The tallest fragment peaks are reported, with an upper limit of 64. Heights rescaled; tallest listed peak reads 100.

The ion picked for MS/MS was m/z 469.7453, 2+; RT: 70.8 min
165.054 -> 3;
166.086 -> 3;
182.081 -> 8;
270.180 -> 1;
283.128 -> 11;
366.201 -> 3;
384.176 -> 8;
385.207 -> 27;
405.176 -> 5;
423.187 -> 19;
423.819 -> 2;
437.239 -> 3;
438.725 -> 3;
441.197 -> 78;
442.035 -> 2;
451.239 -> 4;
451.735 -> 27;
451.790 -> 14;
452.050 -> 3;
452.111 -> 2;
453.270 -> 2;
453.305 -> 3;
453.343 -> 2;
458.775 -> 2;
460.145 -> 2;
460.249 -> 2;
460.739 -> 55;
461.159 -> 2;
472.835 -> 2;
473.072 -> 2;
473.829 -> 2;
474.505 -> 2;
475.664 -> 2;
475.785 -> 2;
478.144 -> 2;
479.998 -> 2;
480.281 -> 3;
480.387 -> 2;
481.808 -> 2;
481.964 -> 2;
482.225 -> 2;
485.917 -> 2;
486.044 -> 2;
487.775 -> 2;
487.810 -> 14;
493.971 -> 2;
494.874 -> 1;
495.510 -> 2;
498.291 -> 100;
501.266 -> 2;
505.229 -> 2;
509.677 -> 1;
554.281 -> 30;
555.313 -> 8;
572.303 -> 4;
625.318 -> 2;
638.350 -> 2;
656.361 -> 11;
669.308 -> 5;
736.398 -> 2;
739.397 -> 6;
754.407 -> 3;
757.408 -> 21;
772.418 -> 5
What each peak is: y1 +Y = 182.081 | y2 +T = 283.128 | y3 +T = 384.176 | y4 +G = 441.197 | y5 +L = 554.281 | y6 +D = 669.308 | b3 +VGI = 270.180 | b4 +D = 385.207 | b5 +L = 498.291 | b6 +G = 555.313 | b7 +T = 656.361 | b8 +T = 757.408 | y4-H2O = 423.187 | b5-H2O = 480.281 | b7-H2O = 638.350 | b8-H2O = 739.397 | p-H2O^2 = 460.739
What it could be:
1) VGIDLGTTY	near certain
Modified residues: none; Elemental formula: C42H67N9O15; Theoretical neutral mass: 937.4757 Da; Mass error: +0.4 ppm; Bonds covered: 6 of 8; Stretches of unproven order: V1-I3

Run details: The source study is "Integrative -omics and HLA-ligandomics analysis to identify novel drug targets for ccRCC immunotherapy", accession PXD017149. Sample species: Homo sapiens. The sample: material: tumor tissue; clinical group: clear cell renal cell carcinoma; extract: HLA class I peptides (W6/32 immunoprecipitation). Protease: none. The fragmentation method was CID, and the measurements were made on LTQ Orbitrap.